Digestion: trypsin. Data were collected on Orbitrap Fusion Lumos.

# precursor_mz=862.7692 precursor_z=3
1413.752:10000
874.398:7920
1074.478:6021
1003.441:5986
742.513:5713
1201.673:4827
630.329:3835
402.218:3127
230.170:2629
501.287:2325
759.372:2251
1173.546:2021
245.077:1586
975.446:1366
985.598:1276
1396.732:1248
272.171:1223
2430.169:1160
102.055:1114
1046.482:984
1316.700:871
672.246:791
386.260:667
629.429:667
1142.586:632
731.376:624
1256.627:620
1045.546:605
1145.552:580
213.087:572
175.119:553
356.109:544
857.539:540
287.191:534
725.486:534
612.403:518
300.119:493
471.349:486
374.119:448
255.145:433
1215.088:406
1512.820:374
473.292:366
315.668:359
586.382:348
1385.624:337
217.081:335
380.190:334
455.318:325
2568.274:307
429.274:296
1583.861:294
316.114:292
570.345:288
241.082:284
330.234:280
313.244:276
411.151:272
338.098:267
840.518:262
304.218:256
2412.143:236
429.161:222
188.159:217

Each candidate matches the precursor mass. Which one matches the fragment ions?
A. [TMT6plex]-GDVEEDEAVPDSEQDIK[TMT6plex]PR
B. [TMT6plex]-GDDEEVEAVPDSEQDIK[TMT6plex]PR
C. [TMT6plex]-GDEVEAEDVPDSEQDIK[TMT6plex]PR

A
b and y ion matches: 22 for A, 20 for B and 19 for C.

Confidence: high, 99%
Peak assignments: y1 = 175.12; y2 = 272.17; y3 = 629.43; y4 = 742.51; y5 = 857.54; y5^2 = 429.27; y6 = 985.60; y8 = 1201.67; y9 = 1316.70; y10 = 1413.75; y11 = 1512.82; y12 = 1583.86; b1 = 287.19; b2 = 402.22; b3 = 501.29; b4 = 630.33; b5 = 759.37; b6 = 874.40; b7 = 1003.44; b8 = 1074.48; b9 = 1173.55; b11 = 1385.62; y2-NH3 = 255.15; y3-NH3 = 612.40; y4-NH3 = 725.49; y5-NH3 = 840.52; y10-NH3 = 1396.73; a3 = 473.29; a5 = 731.38; a7 = 975.45; a8 = 1046.48; a9 = 1145.55; int. PD = 213.09; int. SE = 217.08; int. ED = 245.08; int. PDS = 300.12; int. DEA = 316.11; int. EED-H2O = 356.11; int. EED = 374.12; int. PDSE = 429.16; int. K[TMT6plex]P = 455.32; int. IK[TMT6plex] = 471.35; int. PDSEQD = 672.25; imm. E = 102.06; cleaved tag = 230.17